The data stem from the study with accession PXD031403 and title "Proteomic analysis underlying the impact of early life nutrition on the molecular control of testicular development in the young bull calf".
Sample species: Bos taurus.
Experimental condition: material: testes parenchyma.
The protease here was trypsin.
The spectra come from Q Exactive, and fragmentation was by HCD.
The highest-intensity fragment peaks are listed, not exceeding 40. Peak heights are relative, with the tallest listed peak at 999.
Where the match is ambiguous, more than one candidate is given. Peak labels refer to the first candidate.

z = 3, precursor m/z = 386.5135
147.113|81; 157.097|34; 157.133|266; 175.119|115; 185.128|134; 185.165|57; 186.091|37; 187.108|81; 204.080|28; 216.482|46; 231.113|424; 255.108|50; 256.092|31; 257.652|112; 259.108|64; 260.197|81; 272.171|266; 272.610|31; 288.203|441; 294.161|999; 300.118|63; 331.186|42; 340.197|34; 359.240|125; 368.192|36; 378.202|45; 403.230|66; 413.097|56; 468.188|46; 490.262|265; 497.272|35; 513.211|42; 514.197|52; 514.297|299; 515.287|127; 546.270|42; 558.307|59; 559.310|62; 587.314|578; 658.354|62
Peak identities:
mz,ion
147.113,y1
187.108,a2
Call: DVC[Carbamidomethyl]AELDAHK
Chance of being right: 0.55
Observed mass: 1156.519 Da